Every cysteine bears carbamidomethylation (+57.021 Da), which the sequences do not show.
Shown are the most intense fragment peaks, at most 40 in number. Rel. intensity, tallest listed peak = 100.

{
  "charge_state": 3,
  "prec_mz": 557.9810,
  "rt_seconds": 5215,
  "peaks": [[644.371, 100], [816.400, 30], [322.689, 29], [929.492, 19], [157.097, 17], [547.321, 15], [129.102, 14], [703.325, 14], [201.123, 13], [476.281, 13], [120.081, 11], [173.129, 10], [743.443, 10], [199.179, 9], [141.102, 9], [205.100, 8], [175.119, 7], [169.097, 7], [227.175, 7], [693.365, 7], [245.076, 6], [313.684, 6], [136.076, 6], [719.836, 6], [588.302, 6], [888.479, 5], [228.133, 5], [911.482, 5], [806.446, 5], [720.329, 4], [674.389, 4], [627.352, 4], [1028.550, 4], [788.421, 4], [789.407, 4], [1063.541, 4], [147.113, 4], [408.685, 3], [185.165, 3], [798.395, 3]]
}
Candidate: SKLDGSDILVPATLSR
Probability correct: 0.98
Modifications: none
Chemical formula: C72H126N20O25
Calculated mass: 1670.9203 Da
Matched intensity: 73%
Bonds covered: 8 of 15
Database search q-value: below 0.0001
From protein: beta-N-acetylhexosaminidase (BATR1942_19470, A0ABM5M3L6)
Residues: 283-298
Observed mass: 1670.921 Da
Order not fixed by the main ion series: S1-S6, T13-S15
Identified fragments: 175.119: y1; 476.281: y4; 547.321: y5; 644.371: y6; 322.689: y6(2+); 743.443: y7; 588.302: b6; 703.325: b7; 816.400: b8; 929.492: b9; 1028.550: b10; 627.352: y6-NH3; 313.684: y6-H2O(2+); 798.395: b8-H2O; 911.482: b9-H2O; 141.102: PA-CO internal; 169.097: PA internal; 173.129: LS-CO internal; 199.179: IL-CO internal; 201.123: LS internal; 227.175: IL internal

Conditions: organism=Bacillus atrophaeus ATCC 9372. Shotgun proteomics was used to catalogue the proteome of Bacillus atrophaeus spores, a biological indicator used to test decontamination procedures. Four spore protein samples were analysed. Sample conditions: strain: ATCC 9372; material: spores; extract: SDS-PAGE single band, trypsin digest. Enzymatic digestion was performed using trypsin. These spectra were measured on Q Exactive HF.